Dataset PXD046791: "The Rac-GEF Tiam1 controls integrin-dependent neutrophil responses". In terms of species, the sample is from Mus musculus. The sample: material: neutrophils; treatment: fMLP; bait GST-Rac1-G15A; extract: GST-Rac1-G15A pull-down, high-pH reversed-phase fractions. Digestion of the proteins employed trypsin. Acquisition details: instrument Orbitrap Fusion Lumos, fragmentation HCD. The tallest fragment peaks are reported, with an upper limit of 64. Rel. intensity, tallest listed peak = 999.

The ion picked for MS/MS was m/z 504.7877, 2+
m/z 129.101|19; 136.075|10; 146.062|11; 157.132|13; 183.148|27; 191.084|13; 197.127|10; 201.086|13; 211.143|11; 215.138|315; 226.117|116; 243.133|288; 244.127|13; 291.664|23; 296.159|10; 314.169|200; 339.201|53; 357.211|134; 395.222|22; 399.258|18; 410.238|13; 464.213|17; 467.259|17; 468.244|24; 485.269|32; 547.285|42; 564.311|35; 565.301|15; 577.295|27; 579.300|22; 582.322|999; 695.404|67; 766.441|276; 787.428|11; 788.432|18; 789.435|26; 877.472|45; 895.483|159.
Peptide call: IEAIPQID[Dehydrated]K
Assignment confidence: 90%
Other possibilities: nothing close
Modifications: dehydration on D8; Monoisotopic mass: 1007.5651 Da; Matched intensity: 92%; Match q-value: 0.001; Species: Schistosoma japonicum
Interpreted peaks:
y2: 244.127
y3: 357.211
y4: 485.269
y5: 582.322
y5++: 291.664
y6: 695.404
y7: 766.441
y8: 895.483
b2: 243.133
b3: 314.169
y1-H2O: 129.101
y2-H2O: 226.117
y3-H2O: 339.201
y4-H2O: 467.259
y4-NH3: 468.244
y5-H2O: 564.311
y5-NH3: 565.301
y8-H2O: 877.472
b3-H2O: 296.159
a2: 215.138
int. IP-CO: 183.148
int. EA: 201.086
int. IP: 211.143
int. AIPQ: 410.238